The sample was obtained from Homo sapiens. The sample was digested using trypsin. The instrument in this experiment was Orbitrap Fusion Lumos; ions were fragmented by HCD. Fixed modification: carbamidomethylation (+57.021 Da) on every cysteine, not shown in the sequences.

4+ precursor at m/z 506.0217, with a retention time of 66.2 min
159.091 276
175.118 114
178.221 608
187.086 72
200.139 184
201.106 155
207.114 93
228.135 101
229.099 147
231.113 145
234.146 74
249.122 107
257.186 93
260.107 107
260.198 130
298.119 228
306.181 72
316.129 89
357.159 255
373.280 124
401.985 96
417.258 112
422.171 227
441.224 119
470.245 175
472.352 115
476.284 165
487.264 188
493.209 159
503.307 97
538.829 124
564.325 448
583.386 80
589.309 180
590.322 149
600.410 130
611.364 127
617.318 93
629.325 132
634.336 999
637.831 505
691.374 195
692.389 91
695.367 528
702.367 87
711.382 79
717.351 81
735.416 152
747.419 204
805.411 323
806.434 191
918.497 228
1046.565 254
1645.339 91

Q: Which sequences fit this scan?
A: KPFNFLPMQINTNK(gg)SK - almost certain

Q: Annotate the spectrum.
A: 234.146 is y(2), 476.284 is y(3), 590.322 is y(4), 691.374 is y(5), 805.411 is y(6), 918.497 is y(7), 1046.565 is y(8), 589.309 is y(9)²⁺, 637.831 is y(10)²⁺, 487.264 is b(4), 634.336 is b(5), 747.419 is b(6), 629.325 is y(10)-NH3²⁺, 470.245 is b(4)-NH3, 617.318 is b(5)-NH3, 357.159 is internal PMQ

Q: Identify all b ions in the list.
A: b4, b5 and b6.

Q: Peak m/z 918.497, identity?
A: m/z 918.497, ion y(7), the last 7 residues (INTNKSK), charge 1+.

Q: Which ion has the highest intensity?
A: Peak m/z 634.336 -> b(5): the first 5 residues (KPFNF), charge 1+.

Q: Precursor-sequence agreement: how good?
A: +0.6 ppm, based on a calculated m/z of 506.0214.